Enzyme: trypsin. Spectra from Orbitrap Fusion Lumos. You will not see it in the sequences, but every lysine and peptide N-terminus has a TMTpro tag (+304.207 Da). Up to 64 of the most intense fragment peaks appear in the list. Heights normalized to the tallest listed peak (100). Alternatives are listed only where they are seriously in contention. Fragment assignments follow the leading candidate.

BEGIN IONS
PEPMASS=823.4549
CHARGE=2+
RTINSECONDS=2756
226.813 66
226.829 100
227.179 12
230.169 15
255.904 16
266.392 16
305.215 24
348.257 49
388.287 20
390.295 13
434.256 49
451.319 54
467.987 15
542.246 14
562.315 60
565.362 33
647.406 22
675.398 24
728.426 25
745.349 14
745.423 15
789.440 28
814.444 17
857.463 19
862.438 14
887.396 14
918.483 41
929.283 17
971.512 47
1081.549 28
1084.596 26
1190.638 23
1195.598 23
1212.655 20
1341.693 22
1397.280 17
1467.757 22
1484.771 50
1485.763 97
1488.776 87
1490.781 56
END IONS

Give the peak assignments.
305.215 [whole tag], 434.256 [b(1)], 451.319 [y(1)], 562.315 [b(2)], 565.362 [y(2)], 647.406 [a(3)], 675.398 [b(3)], 728.426 [y(3)], 789.440 [b(4)], 814.444 [p-H2O²⁺], 857.463 [y(4)], 918.483 [b(5)], 971.512 [y(5)], 1081.549 [b(6)], 1084.596 [y(6)], 1195.598 [b(7)], 1212.655 [y(7)]

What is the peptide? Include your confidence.
EQINQ[+0.9840]YNK
How sure: 99%
Other candidates: none found

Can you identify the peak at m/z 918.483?
The ion at m/z 918.483 is b(5), corresponding to the first 5 residues (EQINQ), charge 1+.

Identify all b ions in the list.
b1, b2, b3, b4, b5, b6 and b7.

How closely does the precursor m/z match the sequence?
Since the calculated m/z is 823.4557, the error works out to -1.0 ppm.

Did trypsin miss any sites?
Count: 0.